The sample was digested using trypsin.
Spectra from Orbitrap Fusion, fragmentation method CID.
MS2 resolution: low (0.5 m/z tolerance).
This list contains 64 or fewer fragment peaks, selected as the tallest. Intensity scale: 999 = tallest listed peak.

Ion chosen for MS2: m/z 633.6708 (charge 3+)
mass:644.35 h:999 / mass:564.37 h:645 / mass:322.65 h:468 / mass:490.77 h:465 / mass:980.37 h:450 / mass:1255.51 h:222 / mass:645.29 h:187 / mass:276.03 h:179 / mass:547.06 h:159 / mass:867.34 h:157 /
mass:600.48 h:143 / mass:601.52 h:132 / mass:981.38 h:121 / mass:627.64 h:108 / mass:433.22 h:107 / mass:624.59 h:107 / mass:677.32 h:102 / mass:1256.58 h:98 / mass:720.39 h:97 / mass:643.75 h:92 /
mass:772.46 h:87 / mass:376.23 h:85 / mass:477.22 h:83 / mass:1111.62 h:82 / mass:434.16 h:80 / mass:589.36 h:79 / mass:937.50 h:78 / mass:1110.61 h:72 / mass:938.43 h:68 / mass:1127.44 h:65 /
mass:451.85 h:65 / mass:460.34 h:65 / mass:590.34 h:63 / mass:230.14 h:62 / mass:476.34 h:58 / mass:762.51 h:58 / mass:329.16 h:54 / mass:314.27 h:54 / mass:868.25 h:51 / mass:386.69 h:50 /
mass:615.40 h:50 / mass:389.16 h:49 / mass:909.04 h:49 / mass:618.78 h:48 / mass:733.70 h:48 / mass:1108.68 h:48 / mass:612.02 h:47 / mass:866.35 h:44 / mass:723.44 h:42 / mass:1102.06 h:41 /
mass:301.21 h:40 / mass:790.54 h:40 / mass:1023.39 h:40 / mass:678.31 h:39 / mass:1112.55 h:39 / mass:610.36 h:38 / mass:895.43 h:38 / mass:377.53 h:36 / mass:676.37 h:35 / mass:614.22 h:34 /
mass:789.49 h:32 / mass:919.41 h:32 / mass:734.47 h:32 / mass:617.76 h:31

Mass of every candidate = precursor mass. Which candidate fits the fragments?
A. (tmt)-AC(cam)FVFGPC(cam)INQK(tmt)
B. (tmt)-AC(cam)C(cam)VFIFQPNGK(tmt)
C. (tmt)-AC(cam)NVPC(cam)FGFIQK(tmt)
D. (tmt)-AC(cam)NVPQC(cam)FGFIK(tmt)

The answer is (tmt)-AC(cam)C(cam)VFIFQPNGK(tmt), option B.

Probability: 99%
Peak labels:
b(1)	301.21
y(4)++	322.65
y(1)	376.23
y(5)++	386.69
y(2)	433.22
y(6)++	460.34
b(6)++	490.77
b(7)++	564.37
prec-H2O+++	627.64
y(4)	644.35
y(4) 13C	645.29
b(9)++	677.32
b(4) or y(10)++	720.39
b(11)++	762.51
y(5)	772.46
b(5)	867.34
b(5) 13C	868.25
y(6)	919.41
b(6)	980.37
b(6) 13C	981.38
b(7)	1127.44
b(8)	1255.51
b(8) 13C	1256.58